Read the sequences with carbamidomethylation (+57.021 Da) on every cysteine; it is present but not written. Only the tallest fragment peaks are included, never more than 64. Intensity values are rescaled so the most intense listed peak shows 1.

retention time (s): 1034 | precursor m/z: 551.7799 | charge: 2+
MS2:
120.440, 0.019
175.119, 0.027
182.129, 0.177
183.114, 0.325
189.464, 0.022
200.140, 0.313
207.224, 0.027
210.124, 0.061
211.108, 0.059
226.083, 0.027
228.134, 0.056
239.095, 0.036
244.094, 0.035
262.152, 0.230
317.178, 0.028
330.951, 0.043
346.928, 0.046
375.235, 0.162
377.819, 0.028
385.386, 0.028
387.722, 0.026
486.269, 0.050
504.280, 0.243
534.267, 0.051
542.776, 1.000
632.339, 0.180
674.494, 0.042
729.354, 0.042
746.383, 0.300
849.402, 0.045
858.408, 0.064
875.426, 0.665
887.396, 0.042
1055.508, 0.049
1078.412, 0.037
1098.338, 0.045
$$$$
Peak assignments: 175.12 is y1 | 262.15 is y2 | 375.24 is y3 | 504.28 is y4 | 632.34 is y5 | 746.38 is y6 | 875.43 is y7 | 228.13 is b2 | 486.27 is y4-H2O | 729.35 is y6-NH3 | 210.12 is b2-H2O | 211.11 is b2-NH3 | 200.14 is a2 | 542.78 is prec-H2O^2 | 226.08 is int EN-H2O | 244.09 is int EN
Top hit: QVENQELSR, 99%
Modifications: none
Molecular formula: C44H75N15O18
Error: +3.4 ppm
Intensity explained: 74%
Backbone bonds with an ion: 7 of 8

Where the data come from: Taxon: Homo sapiens. Fragmented using HCD.